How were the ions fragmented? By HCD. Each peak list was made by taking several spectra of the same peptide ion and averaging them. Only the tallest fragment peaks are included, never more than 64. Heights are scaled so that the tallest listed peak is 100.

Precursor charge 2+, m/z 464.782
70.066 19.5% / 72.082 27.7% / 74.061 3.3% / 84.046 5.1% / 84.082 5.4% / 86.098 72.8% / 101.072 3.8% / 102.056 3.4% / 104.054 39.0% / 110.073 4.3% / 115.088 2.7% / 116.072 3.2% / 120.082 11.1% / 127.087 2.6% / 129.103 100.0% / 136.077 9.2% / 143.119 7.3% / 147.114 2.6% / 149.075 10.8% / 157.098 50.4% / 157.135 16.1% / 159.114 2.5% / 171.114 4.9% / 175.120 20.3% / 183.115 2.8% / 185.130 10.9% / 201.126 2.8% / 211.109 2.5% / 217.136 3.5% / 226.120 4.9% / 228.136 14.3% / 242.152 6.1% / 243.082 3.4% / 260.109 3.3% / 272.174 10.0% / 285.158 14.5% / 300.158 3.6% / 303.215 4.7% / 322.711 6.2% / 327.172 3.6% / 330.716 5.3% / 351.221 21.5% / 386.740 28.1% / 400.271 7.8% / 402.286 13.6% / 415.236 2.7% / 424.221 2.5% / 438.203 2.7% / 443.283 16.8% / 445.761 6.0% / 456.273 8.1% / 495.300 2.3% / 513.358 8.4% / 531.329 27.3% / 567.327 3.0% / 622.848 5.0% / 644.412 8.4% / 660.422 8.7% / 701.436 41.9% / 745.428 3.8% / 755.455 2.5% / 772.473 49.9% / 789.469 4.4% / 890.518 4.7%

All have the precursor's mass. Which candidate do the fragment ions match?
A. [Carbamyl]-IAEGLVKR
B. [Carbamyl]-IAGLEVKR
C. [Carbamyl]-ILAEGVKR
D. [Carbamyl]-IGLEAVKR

B

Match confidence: firm
Explained peaks:
immonium V	72.082
immonium E-H2O	84.046
immonium K-NH3	84.082
immonium L/I	86.098
immonium E	102.056
a1	129.103
int GL-CO	143.119
b1	157.098
int GL	171.114
y1	175.120
b2	228.136
int AGL	242.152
b3	285.158
int GLE	300.158
y2	303.215
y5++	322.711
y6++	351.221
y7++	386.740
y3	402.286
p-NH3++	456.273
y4	531.329
y5	644.412
y6	701.436
y7	772.473